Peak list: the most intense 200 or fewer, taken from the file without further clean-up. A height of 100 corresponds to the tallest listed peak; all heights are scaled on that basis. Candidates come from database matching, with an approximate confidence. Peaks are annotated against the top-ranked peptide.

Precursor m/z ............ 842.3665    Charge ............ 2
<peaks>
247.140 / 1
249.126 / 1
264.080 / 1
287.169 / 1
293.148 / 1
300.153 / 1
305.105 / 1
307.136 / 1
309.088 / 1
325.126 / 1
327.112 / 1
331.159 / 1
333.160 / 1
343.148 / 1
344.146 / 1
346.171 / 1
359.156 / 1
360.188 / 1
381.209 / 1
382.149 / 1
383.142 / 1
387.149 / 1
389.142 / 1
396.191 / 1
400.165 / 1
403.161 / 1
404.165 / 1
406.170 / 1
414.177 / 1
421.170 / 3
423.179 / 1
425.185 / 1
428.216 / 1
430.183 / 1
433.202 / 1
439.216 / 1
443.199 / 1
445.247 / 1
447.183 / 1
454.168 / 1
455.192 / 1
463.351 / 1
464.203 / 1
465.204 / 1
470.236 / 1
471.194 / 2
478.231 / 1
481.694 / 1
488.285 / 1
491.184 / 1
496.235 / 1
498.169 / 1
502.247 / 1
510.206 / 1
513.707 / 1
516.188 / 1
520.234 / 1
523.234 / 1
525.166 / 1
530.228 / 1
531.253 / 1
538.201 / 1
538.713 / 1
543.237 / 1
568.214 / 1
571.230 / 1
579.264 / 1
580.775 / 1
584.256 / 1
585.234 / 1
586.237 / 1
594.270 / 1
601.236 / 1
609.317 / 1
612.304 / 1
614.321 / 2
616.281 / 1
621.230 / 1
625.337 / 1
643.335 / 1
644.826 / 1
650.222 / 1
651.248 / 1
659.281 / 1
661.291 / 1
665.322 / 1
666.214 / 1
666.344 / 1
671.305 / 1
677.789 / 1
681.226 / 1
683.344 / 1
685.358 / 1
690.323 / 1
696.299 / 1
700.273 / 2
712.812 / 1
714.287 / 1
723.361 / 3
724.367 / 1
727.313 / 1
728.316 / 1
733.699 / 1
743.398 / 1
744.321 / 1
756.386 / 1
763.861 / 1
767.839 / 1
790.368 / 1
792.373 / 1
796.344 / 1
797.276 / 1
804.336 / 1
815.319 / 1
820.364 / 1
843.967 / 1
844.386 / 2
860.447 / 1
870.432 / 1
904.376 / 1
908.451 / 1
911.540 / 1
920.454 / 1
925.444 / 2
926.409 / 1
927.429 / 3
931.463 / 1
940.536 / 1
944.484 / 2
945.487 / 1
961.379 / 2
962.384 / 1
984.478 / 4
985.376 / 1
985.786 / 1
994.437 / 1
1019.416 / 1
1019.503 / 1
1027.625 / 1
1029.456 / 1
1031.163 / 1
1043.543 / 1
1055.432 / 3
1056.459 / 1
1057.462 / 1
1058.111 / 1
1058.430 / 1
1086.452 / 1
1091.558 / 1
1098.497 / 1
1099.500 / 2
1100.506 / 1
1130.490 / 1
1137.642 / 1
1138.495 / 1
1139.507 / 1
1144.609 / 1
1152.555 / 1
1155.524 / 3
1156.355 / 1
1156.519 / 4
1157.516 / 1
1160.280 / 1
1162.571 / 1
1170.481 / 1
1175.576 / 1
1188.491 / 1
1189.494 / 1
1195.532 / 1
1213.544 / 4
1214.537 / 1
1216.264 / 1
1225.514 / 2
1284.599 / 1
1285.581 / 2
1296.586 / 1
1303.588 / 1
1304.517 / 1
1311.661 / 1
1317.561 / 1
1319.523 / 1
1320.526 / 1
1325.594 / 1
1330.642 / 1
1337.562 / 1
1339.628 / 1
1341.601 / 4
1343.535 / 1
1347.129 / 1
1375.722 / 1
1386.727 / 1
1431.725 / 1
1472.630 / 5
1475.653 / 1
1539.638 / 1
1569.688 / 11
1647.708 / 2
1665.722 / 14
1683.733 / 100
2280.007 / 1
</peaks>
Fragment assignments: 381.209 is y3, 496.235 is y4, 609.317 is y5, 666.344 is y6, 723.361 is y7, 870.432 is y8, 984.478 is y10, 1099.500 is y11, 1156.519 is y12, 1213.544 is y13, 1284.599 is y14, 1341.601 is y15, 671.305 is y15^2, 1472.630 is y16, 1569.688 is y17, 343.148 is b3, 400.165 is b4, 471.194 is b5, 585.234 is b7, 700.273 is b8, 961.379 is b11, 1188.491 is b14, 478.231 is y4-H2O, 1138.495 is y12-H2O, 1139.507 is y12-NH3, 1195.532 is y13-H2O, 325.126 is b3-H2O, 382.149 is b4-H2O, 383.142 is b4-NH3, 454.168 is b5-NH3, 510.206 is b6-H2O, 568.214 is b7-NH3, 797.276 is b10-NH3, 1170.481 is b14-H2O, 1683.733 is precursor, 414.177 is internal PMGAG, 586.237 is b7 isotope, 724.367 is y7 isotope, 962.384 is b11 isotope, 1100.506 is y11 isotope, 1157.516 is y12 isotope, 1189.494 is b14 isotope, 1214.537 is y13 isotope
Possible peptides:
  NPMGAGGDGGFGGIDFSK: 99%
Elemental formula: C72H106N20O25S
Intensity explained: 62%
Backbone bonds with an ion: 14 of 17
Source protein: CS domain-containing protein (PDIGIT_LOCUS809, A0A9W4U2E1)
Location: 138-155
Neutral mass: 1682.718 Da
Peptide ends: one end was not made by the enzyme

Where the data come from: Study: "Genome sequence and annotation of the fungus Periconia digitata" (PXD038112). Sampled organism(s): Periconia digitata. Conditions of this sample: strain: Y3 (CNCM I-4278); material: mycelium. Proteolysis: trypsin. Recorded on timsTOF Pro.